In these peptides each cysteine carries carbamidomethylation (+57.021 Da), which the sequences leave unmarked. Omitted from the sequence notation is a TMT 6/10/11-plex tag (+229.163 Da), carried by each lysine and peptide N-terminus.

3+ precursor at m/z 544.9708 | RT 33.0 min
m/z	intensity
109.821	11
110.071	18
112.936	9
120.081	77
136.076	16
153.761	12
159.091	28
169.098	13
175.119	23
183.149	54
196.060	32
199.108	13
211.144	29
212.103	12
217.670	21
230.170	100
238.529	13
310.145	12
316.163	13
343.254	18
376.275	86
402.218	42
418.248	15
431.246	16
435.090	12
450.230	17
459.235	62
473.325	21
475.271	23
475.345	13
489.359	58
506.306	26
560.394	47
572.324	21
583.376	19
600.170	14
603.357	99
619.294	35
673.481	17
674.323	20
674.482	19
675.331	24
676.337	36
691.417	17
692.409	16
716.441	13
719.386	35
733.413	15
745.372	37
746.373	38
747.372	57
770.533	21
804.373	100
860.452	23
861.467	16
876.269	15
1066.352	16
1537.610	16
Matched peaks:
175.119,y1 +R
506.306,y4 +AFL
603.357,y5 +P
716.441,y6 +L
572.324,y10 2+
619.294,b3 +EME
804.373,b5 +AN
418.248,y3-NH3
316.163,int. PAF
120.081,immonium F
230.170,cleaved tag
Ranked matches:
#1 EMEANILPAFLR: confident, 99%
Modified residues: only the fixed ones; Molecular formula: C71[13C]4H122N17[15N]O20S; Calculated monoisotopic mass: 1631.8908 Da; Error: -0.1 ppm; Cleavages seen: 7 of 11; Residues whose order the peaks leave open: E1-M2, A4-N5, A9-L11

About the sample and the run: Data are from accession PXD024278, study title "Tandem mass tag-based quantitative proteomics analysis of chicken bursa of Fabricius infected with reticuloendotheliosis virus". The sample is from Gallus gallus. Bursa ground in liquid nitrogen, TCA/acetone precipitation, SDS lysis, trypsin digestion, TMT labelling and pooling, high-pH reversed-phase fractionation into 6 fractions; nanoLC (EASY-nLC 1000) Q Exactive Plus DDA. Digestion enzyme: trypsin. Acquisition details: instrument Q Exactive Plus, fragmentation HCD.